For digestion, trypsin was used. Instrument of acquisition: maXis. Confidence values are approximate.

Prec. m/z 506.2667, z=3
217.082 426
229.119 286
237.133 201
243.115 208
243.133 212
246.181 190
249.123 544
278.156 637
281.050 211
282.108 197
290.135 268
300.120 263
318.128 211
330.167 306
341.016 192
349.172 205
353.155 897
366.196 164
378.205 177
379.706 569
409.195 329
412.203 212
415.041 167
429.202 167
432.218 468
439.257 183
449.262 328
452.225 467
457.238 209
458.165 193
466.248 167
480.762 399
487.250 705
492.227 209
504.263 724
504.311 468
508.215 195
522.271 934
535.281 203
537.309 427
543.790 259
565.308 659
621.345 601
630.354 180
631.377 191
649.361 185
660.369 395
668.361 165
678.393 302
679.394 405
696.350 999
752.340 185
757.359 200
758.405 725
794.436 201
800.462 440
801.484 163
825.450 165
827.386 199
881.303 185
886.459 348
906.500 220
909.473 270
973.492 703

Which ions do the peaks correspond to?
[(278.16, "y_2"), (290.14, "a_3"), (300.12, "b_3-H2O"), (318.13, "b_3"), (330.17, "int(TDL)"), (353.16, "int(SQH)"), (379.71, "y_6^2"), (409.20, "y_3"), (452.23, "int(SQHV)"), (487.25, "y_8^2"), (504.26, "y_4-H2O"), (522.27, "y_4"), (535.28, "y_9-NH3^2"), (543.79, "y_9^2"), (621.35, "y_5"), (758.41, "y_6"), (886.46, "y_7"), (973.49, "y_8")]

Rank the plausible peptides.
TTDLISQHVIMMK (99%)

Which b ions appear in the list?
b3.

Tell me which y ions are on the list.
y2, y3, y4, y5, y6, y7, y8 and y9.

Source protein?
DEAD-box ATP-dependent RNA helicase 21 (RH21, P93008), residues 547 to 559 (not unique: other genes encoding it, 1).